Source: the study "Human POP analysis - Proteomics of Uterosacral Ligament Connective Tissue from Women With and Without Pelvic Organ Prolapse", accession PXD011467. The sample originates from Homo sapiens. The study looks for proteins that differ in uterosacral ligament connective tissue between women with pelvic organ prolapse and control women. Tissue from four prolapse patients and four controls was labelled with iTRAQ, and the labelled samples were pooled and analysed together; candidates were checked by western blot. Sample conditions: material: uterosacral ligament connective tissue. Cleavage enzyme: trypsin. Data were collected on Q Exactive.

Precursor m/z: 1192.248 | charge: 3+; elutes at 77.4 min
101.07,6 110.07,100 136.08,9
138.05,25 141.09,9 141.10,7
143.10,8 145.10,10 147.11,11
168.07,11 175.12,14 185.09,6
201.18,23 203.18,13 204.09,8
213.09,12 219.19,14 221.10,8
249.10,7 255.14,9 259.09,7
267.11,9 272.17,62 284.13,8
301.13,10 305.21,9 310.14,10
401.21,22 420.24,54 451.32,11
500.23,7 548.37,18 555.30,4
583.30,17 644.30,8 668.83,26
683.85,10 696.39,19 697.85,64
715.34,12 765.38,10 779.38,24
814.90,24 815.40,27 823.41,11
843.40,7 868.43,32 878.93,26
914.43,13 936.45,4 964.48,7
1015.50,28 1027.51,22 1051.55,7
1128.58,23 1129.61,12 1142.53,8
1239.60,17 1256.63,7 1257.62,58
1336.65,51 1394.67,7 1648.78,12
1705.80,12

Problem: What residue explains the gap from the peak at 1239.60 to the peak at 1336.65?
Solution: They sit 97.05 apart, and that matches proline (P) (residue mass 97.05).

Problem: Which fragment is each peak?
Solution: 175.12 y1 +R, 272.17 y2 +P, 401.21 y3 +E, 644.30 y5 +QD, 715.34 y6 +A, 843.40 y7 +Q, 914.43 y8 +A, 1027.51 y9 +L, 1142.53 y10 +D, 1239.60 y11 +P, 1336.65 y12 +P, 668.83 y12++, 1648.78 y15 +PSQ, 1705.80 y16 +G, 420.24 b1 +[iTRAQ8plex]-D, 583.30 b2 +Y, 696.39 b3 +L, 868.43 b5 +GD, 1015.50 b6 +F, 1128.58 b7 +I, 1257.62 b8 +E, 1394.67 b9 +H, 697.85 b9++, 779.38 b10++ +Y, 814.90 b11++ +A, 878.93 b12++ +Q, 255.14 y2-NH3, 555.30 a2, 185.09 internal PS, 213.09 internal PD, 249.10 internal EH-H2O, 267.11 internal EH, 301.13 internal HY, 310.14 internal PPD, 500.23 internal HYAQ, 101.07 imm. Q, 110.07 imm. H, 136.08 imm. Y, 305.21 cleaved tag, 815.40 b11++ iso1

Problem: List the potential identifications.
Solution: [iTRAQ8plex]-DYLGDFIEHYAQLGPSQPPDLAQAQDEPR [99%]

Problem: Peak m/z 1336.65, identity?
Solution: The signal at m/z 1336.65 corresponds to y12, namely the last 12 residues (PPDLAQAQDEPR), charge 1+.

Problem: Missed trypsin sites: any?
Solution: Count: 0.

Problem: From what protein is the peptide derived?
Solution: Transcriptional activator protein Pur-alpha (PURA, Q00577), residues 112 to 140.

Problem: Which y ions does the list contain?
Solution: y1, y2, y3, y5, y6, y7, y8, y9, y10, y11, y12, y15 and y16.